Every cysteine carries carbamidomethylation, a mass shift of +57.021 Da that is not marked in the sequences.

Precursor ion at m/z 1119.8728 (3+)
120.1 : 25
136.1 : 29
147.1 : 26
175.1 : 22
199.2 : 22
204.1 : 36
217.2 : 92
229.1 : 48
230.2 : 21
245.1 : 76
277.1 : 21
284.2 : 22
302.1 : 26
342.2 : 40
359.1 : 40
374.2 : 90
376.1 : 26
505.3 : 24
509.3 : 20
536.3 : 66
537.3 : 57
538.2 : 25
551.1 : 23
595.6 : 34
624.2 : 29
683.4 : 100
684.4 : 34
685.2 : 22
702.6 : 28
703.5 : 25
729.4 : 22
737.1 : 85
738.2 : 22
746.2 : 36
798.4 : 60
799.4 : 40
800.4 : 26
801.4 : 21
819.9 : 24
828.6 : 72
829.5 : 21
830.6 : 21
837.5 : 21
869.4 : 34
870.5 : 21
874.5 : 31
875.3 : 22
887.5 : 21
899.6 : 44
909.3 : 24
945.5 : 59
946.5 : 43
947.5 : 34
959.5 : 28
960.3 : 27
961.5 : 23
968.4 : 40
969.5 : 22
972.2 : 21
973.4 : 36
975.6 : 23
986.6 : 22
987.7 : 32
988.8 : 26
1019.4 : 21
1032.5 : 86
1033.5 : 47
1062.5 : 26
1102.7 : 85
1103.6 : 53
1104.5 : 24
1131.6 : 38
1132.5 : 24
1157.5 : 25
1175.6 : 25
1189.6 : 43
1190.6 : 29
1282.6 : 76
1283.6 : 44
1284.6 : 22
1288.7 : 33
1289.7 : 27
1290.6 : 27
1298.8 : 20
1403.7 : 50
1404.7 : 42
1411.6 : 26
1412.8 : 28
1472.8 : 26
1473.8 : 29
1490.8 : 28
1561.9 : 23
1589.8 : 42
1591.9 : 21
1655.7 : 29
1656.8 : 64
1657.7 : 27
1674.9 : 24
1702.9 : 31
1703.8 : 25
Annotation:
147.1	y1
376.1	y3
536.3	y4
683.4	y5
798.4	y6
945.5	y7
1032.5	y8
1282.6	y10
1411.6	y11
1655.7	y13
828.6	y13(2+)
229.1	b2
342.2	b3
505.3	b4
874.5	b7
987.7	b8
1102.7	b9
1189.6	b10
595.6	b10(2+)
1288.7	b11
1403.7	b12
702.6	b12(2+)
1490.8	b13
746.2	b13(2+)
1589.8	b14
1702.9	b15
1472.8	b13-H2O
1473.8	b13-NH3
120.1	F immonium
136.1	Y immonium
684.4	y5 13C
799.4	y6 13C
946.5	y7 13C
988.8	b8 13C
1033.5	y8 13C
1103.6	b9 13C
1190.6	b10 13C
1283.6	y10 13C
1289.7	b11 13C
1404.7	b12 13C
1412.8	y11 13C
1703.8	b15 13C
Best match: IDLYVNRLDSVDSVIPFEYSSFDFCQTK, very high, 99%
Modified residues: only the fixed ones
Elemental formula: C152H225N35O49S
Monoisotopic mass: 3356.5911 Da
Precursor error: +1.6 ppm
Matched intensity: 50%
Cleavages seen: 21 of 27
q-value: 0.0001
Protein: Transmembrane 9 superfamily member (A0A913Y248)
Measured neutral mass: 3356.597 Da
Residues whose order the peaks leave open: I1-D2, V5-R7, P16-F17, Y19-S20, Q26-T27

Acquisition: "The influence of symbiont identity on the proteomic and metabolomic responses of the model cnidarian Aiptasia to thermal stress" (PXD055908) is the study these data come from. Sample origin: Exaiptasia diaphana. Experimental condition: material: host tissue fraction (symbionts removed). Protease for the digest: trypsin. Instrument used: Orbitrap Fusion Lumos. Fragmentation used: HCD. The fragment scans are low resolution (about ±0.5 m/z).